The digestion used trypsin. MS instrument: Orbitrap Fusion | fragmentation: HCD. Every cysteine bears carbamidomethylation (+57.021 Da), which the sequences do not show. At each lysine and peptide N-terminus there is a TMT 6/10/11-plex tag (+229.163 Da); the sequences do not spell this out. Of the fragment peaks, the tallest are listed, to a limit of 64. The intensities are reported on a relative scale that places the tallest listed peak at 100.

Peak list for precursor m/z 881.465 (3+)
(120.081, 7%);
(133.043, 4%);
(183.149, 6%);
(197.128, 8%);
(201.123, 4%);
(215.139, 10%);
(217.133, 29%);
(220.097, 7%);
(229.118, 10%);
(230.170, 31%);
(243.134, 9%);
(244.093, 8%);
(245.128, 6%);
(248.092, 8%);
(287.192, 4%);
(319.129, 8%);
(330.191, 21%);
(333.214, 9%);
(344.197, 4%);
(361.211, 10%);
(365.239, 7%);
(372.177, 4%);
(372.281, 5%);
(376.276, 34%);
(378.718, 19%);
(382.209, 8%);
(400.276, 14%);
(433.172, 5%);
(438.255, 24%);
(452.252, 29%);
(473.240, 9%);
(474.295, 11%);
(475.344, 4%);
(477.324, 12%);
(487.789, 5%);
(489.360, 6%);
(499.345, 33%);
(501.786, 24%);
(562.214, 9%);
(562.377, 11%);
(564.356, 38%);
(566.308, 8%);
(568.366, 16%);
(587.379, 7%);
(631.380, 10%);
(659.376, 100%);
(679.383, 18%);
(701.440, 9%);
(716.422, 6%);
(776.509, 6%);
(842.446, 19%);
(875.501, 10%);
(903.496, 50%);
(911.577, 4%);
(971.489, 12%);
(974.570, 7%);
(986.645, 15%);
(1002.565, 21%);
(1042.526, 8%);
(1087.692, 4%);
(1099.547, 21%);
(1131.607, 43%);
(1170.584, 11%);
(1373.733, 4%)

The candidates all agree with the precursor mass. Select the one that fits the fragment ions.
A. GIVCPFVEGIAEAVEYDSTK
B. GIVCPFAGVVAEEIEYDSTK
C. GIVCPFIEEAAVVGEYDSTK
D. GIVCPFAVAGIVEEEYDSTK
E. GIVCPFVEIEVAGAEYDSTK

(E)
Matching b and y ions: 13 for A, 11 for B, 11 for C, 11 for D and 17 for E.

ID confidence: 0.99
Peak annotations: b4 = 659.38; b6 = 903.50; b8 = 1131.61; y3 = 564.36; y1 = 376.28; b3 = 499.35; whole tag = 230.17; internal PF-28 = 217.13; y8 = 1099.55; b7 = 1002.57; y5 = 842.45; y4 = 679.38; b2 = 400.28; y6 = 971.49; y2 = 477.32; y9 = 1170.58; internal EI-28 = 215.14; internal VE = 229.12; a6 = 875.50; a4 = 631.38; internal EI = 243.13; internal PFVE = 473.24; y7 = 1042.53; immonium F = 120.08; a7 = 974.57; internal PF = 245.13; a2 = 372.28; immonium C(cam) = 133.04; b1 = 287.19; b10 = 1373.73; internal VE-28 = 201.12; internal EIE = 372.18; internal PFV = 344.20